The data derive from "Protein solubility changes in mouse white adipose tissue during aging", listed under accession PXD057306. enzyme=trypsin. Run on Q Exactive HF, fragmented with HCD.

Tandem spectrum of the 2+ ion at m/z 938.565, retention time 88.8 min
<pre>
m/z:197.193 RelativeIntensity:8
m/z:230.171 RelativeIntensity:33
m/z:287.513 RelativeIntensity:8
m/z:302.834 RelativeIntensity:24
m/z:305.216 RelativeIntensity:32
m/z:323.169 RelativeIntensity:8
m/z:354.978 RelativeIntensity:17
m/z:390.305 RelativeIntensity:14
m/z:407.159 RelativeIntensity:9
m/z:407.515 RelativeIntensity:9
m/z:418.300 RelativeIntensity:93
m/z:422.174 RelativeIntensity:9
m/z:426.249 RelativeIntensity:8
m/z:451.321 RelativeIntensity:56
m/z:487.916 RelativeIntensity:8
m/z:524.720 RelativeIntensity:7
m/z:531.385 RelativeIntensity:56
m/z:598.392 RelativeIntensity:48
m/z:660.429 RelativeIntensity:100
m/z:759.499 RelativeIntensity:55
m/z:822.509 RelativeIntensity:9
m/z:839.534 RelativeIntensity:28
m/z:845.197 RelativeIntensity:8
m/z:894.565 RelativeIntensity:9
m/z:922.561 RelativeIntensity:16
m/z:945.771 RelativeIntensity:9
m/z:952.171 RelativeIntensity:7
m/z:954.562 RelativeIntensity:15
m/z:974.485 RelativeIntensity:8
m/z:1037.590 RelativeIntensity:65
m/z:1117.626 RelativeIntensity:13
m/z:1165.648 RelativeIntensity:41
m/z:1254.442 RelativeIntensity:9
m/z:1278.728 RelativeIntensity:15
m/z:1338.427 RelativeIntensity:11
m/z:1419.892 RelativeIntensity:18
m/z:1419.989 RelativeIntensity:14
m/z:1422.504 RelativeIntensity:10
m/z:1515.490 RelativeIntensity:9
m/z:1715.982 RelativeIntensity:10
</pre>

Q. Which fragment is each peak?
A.
mz,ion
451.321,y1
598.392,y2
839.534,y4
954.562,y5
1117.626,y6
418.300,b1
531.385,b2
660.429,b3
759.499,b4
922.561,b5
1037.590,b6
1165.648,b7
1278.728,b8
822.509,y4-NH3
390.305,a1
894.565,a5
407.159,internal YDQ
305.216,whole tag

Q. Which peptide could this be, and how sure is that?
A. [TMTpro]-LLEVYDQLFK[TMTpro]
Estimated confidence: 0.99
Competing matches: -

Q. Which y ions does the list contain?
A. y1, y2, y4, y5 and y6.

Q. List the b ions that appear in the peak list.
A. b1, b2, b3, b4, b5, b6, b7 and b8.

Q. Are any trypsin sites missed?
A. None were missed.

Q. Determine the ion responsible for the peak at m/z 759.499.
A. mz=759.499; ion=b4; description=the first 4 residues (LLEV), charge 1+